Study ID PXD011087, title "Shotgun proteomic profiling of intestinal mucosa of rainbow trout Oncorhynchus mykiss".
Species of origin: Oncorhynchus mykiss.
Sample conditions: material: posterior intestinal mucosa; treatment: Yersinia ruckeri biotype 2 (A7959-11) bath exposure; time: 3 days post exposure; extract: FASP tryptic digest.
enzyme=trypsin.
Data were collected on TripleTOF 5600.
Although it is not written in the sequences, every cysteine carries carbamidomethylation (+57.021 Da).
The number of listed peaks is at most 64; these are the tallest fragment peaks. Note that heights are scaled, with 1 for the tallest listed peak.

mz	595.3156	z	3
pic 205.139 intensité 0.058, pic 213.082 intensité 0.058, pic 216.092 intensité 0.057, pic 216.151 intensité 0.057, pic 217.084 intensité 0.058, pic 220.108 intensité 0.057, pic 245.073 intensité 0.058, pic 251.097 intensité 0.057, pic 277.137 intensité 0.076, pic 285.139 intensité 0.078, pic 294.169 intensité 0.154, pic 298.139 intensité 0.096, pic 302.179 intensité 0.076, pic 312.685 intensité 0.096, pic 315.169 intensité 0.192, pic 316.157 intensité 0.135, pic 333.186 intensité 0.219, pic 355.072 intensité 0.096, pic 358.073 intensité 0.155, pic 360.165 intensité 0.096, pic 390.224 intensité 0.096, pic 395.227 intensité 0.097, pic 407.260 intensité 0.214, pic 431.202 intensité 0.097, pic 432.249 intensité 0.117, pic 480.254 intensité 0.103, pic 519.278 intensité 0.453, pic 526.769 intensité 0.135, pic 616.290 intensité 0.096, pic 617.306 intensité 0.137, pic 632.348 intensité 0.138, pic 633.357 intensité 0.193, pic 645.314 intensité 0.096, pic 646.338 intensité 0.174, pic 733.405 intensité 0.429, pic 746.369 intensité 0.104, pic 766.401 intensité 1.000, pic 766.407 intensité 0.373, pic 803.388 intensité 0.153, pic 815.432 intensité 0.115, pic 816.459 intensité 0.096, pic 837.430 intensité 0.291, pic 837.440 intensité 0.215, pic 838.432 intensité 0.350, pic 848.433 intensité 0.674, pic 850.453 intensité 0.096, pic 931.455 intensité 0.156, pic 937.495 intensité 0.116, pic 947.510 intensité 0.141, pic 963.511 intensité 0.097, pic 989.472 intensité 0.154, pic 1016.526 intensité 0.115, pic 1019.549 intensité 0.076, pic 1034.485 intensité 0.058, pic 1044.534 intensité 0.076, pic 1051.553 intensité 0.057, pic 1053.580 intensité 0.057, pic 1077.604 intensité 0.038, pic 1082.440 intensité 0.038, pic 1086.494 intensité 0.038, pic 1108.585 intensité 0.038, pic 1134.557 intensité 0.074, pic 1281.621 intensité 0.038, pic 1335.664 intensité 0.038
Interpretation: HRIPFDAVDTISVEGK 90%
Monoisotopic mass: 1782.9264 Da | Intensity explained: 44% | Neutral mass: 1782.925 Da | Residues the ladder does not order: H1-R2, I3-D6, T10-I11, V13-K16
Annotation: y4 = 432.249, y5 = 519.278, y7 = 733.405, y8 = 848.433, y9 = 947.510, b2 = 294.169, b6 = 766.401, b7 = 837.440, b9 = 1051.553, y3-H2O = 315.169, y15-NH3 2+ = 815.432, b2-NH3 = 277.137, b3-NH3 = 390.224, b5-H2O = 633.357, b10-H2O = 1134.557, b12-NH3 = 1335.664, int. DT = 217.084